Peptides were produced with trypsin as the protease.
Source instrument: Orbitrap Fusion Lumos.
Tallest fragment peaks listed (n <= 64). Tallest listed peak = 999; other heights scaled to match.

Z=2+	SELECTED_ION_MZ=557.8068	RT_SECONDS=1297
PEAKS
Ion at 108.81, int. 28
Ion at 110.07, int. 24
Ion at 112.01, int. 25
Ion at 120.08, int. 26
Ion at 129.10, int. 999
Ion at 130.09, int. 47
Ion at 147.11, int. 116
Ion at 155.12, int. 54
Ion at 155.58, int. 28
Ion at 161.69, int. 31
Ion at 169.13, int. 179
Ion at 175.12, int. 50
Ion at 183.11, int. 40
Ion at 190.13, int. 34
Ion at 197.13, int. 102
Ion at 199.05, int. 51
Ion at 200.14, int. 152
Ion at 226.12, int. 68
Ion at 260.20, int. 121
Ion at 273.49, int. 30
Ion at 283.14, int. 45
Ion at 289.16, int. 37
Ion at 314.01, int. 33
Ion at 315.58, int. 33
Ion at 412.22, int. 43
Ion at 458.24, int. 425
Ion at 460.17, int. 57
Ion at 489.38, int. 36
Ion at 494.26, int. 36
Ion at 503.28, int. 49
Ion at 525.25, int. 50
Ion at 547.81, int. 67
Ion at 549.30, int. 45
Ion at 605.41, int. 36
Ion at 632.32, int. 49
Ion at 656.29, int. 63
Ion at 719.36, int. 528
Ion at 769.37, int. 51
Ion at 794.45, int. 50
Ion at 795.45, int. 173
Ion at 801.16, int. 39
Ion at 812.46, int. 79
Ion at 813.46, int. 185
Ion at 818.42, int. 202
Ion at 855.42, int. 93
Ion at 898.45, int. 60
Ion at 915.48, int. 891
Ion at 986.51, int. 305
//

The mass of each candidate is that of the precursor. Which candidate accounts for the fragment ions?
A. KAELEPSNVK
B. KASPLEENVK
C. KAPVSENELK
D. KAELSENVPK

Option C.

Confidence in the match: 99%
Peak identities: 129.10 y1-H2O | 130.09 y1-NH3 | 147.11 y1 | 169.13 int PV-CO | 183.11 b2-NH3 | 197.13 int PV | 200.14 b2 | 260.20 y2 | 458.24 y8++ | 460.17 int SENE | 503.28 y4 | 549.30 prec-NH3++ | 632.32 y5 | 656.29 int PVSENE | 719.36 y6 | 818.42 y7 | 855.42 b8 | 898.45 y8-NH3 | 915.48 y8 | 986.51 y9